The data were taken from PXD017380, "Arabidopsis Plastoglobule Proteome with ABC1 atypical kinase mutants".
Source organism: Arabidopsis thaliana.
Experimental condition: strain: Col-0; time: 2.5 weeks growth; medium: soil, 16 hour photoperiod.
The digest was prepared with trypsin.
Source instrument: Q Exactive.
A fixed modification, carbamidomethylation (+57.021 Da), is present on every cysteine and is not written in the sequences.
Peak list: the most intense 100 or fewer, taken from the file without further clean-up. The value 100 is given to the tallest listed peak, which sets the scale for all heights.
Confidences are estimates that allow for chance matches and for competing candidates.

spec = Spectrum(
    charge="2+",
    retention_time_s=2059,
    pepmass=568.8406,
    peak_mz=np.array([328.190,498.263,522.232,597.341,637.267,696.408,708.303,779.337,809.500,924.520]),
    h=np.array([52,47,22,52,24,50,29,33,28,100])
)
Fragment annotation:
y5	597.341
y6	696.408
y7	809.500
y8	924.520
b3	328.190
Peptide: LVDLVVPEPR (secure, 99%)
Precursor mass error: +5.7 ppm | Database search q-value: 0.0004 | Observed mass: 1135.667 Da | Residues whose order the peaks leave open: L1-V2, V6-R10